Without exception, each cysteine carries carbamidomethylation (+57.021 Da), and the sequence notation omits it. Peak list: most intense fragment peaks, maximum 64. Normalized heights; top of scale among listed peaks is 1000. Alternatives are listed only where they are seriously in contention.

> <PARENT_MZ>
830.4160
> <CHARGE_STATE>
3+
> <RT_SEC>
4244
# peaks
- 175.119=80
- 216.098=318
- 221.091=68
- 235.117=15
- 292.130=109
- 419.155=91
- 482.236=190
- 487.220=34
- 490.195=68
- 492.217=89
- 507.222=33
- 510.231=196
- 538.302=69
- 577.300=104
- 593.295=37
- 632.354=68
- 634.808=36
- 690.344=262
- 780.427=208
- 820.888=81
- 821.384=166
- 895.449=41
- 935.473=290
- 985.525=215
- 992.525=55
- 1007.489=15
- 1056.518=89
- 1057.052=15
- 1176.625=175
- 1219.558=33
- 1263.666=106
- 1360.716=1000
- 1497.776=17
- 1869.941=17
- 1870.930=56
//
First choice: TNYGAIPTSSHPSPAIDLEYISR
Estimated probability: 0.99
Elemental formula: C110H169N29O37 | Calculated mass: 2488.2234 Da | Explained intensity: 65% | Backbone bonds with an ion: 11 of 22 | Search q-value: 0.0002 | Precursor neutral mass: 2488.226 Da
Ions assigned: {"175.12": "y1", "216.10": "b2", "221.09": "internal YG", "235.12": "internal HP", "292.13": "internal YGA", "419.16": "b4-NH3", "490.20": "b5-NH3", "507.22": "b5", "510.23": "internal PTSSH", "538.30": "y4", "780.43": "y6", "895.45": "y7", "935.47": "y17 2+", "1176.63": "y10", "1263.67": "y11", "1360.72": "y12", "1497.78": "y13", "1869.94": "y17"}

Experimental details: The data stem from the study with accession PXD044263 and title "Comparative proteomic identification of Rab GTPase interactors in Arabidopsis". The biological material was derived from Arabidopsis thaliana. Experimental condition: strain: Col-0; material: roots; treatment: naphthyl acetic acid; dose: 5 µM; time: 3 days after treatment (17 days growth); medium: 0.3x Murashige and Skoog, 1% sucrose, liquid; extract: anti-GFP co-immunoprecipitation of crosslinked microsomes. Protease used: trypsin. Analysis was carried out on Q Exactive.